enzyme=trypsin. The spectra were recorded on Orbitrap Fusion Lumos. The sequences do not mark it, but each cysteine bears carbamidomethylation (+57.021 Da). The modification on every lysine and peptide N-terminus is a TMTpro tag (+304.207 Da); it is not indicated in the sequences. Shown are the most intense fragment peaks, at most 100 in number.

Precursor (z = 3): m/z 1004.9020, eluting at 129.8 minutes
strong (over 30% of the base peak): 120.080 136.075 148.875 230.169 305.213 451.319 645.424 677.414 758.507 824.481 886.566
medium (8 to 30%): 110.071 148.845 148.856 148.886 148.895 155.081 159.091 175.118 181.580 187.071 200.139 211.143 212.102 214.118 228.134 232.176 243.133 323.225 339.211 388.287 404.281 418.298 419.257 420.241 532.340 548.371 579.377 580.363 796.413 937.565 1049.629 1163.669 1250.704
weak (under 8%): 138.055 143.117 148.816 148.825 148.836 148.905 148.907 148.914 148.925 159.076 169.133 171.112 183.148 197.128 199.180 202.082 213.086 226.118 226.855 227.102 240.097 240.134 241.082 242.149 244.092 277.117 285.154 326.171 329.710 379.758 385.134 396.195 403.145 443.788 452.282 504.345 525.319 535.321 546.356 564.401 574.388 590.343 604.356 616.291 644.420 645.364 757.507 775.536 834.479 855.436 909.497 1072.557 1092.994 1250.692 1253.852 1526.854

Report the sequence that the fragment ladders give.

For the precursor at m/z 1004.9020 in charge state 3+, the neutral mass is 3011.684 Da.

Reading from the C-terminal end, the y series starts at water plus a proton (19.018):
y1 451.319: +432.301 = K(+304.21)
y2 580.363: +129.044 = E
y3 677.414: +97.051 = P
y4 824.481: +147.067 = F
y5 937.565: +113.084 = L/I
Taking the last y ion from MH+ leaves 2075.13 = a gap, not read here

We read the b series from the N-terminus, starting from a proton (1.007):
b1 419.257: +418.250 = N with the terminal +304.21
b2 532.340: +113.083 = L/I
b3 645.424: +113.084 = L/I
b4 758.507: +113.083 = L/I
b5 886.566: +128.059 = Q
b6 1049.629: +163.063 = Y
b7 1163.669: +114.040 = N
b8 1250.704: +87.035 = S

Across the two ladders, b 1250.704 to the complement of y 937.565: 825.43 = a gap, not read here

What the steps support is NLLLQYNS[825.43 Da]LFPEK; they leave the rest open. Leu and Ile weigh the same, so both are written L.

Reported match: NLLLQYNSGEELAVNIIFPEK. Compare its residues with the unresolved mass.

825.43 = GEELAVNI (calculated 825.423)
Whole peptide: calculated 3011.683 Da, measured 3011.684.

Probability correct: 99%
Matched peaks: {"y1": 451.319, "y2": 580.363, "y3": 677.414, "y3^2": 339.211, "y4": 824.481, "y5": 937.565, "b1": 419.257, "b2": 532.340, "b3": 645.424, "b4": 758.507, "b5": 886.566, "b6": 1049.629, "b7": 1163.669, "b8": 1250.704, "a2": 504.345, "AV-CO internal": 143.117, "GE-CO internal": 159.076, "AV internal": 171.112, "GE internal": 187.071, "NI-CO internal": 200.139, "NS internal": 202.082, "VN internal": 214.118, "PE internal": 227.102, "NI internal": 228.134, "LQ internal": 242.149, "EL internal": 243.133, "AVN internal": 285.154, "SGEE internal": 403.145, "Imm-F": 120.080, "Imm-Y": 136.075, "tag ion": 305.213}